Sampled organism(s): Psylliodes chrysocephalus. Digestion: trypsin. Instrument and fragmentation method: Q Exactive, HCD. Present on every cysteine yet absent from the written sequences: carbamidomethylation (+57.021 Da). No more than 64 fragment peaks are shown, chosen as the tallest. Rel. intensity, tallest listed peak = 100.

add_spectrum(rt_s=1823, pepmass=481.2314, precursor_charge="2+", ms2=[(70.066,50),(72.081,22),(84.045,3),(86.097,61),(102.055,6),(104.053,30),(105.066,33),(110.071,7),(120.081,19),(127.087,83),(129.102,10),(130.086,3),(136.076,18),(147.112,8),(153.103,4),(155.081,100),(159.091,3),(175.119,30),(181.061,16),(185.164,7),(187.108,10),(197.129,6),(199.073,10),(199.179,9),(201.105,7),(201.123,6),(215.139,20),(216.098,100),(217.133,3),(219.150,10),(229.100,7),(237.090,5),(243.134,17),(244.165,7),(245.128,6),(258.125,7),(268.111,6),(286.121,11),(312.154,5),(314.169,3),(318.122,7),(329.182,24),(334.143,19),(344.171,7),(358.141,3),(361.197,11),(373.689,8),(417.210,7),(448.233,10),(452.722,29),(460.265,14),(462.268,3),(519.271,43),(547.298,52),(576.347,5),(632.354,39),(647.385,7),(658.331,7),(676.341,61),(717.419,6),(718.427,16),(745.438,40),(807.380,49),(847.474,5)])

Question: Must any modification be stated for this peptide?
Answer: None.

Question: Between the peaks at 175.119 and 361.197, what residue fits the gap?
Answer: Gap of 186.078 observed, consistent with residue mass 186.079 for tryptophan (W).

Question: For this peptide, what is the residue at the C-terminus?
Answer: Arginine [R].

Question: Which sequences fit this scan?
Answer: GPMESVWR 99%

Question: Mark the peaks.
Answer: immonium P 70.066 | immonium V 72.081 | immonium E-H2O 84.045 | immonium E 102.055 | immonium M 104.053 | a_2 127.087 | b_2 155.081 | immonium W 159.091 | y_1 175.119 | int SV 187.108 | int PM-CO 201.105 | int PM 229.100 | a_3 258.125 | b_3-H2O 268.111 | b_3 286.121 | y_2-NH3 344.171 | int PME 358.141 | y_2 361.197 | y_7++ 452.722 | y_3 460.265 | y_4 547.298 | y_5-H2O 658.331 | y_5 676.341 | y_6 807.380